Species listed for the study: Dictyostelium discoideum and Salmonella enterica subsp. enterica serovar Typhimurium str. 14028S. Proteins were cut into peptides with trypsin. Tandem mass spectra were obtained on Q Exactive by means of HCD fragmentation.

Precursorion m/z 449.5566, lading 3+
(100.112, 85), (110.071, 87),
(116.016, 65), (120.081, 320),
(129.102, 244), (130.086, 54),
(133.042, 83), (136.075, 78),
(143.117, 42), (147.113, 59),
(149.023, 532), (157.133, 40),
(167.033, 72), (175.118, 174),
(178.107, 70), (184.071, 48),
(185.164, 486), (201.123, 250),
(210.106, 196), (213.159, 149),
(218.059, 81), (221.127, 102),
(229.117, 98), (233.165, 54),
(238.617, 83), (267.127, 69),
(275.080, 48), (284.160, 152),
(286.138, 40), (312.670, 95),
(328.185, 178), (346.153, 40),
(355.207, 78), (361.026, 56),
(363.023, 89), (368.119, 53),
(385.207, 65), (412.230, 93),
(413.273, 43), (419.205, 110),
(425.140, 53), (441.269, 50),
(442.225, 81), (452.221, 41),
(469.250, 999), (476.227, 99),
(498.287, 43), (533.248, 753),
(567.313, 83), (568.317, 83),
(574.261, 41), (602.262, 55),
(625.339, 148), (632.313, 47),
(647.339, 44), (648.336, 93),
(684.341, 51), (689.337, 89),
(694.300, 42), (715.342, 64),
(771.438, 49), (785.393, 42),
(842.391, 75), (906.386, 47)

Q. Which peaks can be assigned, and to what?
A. {"Imm-C(cam)": 133.042, "y1": 175.118, "y3-CH4SO^2+": 178.107, "a2": 185.164, "y3^2+": 210.106, "b2": 213.159, "y4^2+": 238.617, "y5^2+": 267.127, "int GC(cam)G": 275.080, "int DIG": 286.138, "b3": 328.185, "y3-CH4SO": 355.207, "y4-CH4SO": 412.230, "a4": 413.273, "y3": 419.205, "b4": 441.269, "y5-CH4SO": 469.250, "y4": 476.227, "b5": 498.287, "y5": 533.248, "y6-CH4SO": 568.317, "y7-CH4SO": 625.339, "y6": 632.313, "y7": 689.337, "b7": 715.342, "y9-CH4SO": 842.391, "y9": 906.386}

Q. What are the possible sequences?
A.
* VIDIGC(cam)GVGGPM(ox)R	0.99

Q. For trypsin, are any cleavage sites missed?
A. None.

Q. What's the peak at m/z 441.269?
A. m/z 441.269 is b4: the first 4 residues (VIDI), charge 1+.

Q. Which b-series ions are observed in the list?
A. b2, b3, b4, b5 and b7.

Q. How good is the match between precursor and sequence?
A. By calculation the m/z is 449.5567, which means an error of -0.2 ppm.